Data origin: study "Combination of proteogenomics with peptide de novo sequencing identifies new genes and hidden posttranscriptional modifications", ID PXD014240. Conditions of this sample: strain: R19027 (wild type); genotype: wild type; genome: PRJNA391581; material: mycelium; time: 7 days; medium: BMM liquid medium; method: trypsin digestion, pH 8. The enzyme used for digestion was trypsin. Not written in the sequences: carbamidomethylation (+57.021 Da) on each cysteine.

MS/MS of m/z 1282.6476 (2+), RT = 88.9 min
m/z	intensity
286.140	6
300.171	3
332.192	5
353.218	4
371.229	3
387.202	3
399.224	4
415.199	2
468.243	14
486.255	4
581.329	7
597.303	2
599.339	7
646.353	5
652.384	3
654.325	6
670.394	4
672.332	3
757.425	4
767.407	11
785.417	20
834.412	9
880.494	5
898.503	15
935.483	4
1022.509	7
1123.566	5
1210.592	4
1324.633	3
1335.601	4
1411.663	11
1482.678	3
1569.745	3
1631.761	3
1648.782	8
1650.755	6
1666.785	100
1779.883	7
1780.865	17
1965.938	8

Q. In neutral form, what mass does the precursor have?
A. Applying (m/z − 1.00728) × 2 yields 2563.281 Da.

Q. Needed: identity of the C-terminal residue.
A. Lysine [K].

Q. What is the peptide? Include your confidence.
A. DLGLSLWLPSASNSTSTSTSNIGQK (99%)

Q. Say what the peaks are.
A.
332.192	y3
646.353	y6
935.483	y9
1022.509	y10
1123.566	y11
1210.592	y12
1324.633	y13
1411.663	y14
1569.745	y16
1666.785	y17
1779.883	y18
1965.938	y19
286.140	b3
399.224	b4
486.255	b5
599.339	b6
785.417	b7
898.503	b8
1648.782	y17-H2O
468.243	b5-H2O
581.329	b6-H2O
767.407	b7-H2O
880.494	b8-H2O
371.229	a4
757.425	a7
300.171	internal LW
387.202	internal SLW

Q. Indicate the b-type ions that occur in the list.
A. b3, b4, b5, b6, b7 and b8.

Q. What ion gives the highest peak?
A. m/z 1666.785 corresponds to y17, i.e. the last 17 residues (PSASNSTSTSTSNIGQK), charge 1+.

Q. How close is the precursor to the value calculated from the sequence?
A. From the calculated m/z, 1282.6456, an error of +1.6 ppm follows.

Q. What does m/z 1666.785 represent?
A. Peak at m/z 1666.785, assigned y17: the last 17 residues (PSASNSTSTSTSNIGQK), charge 1+.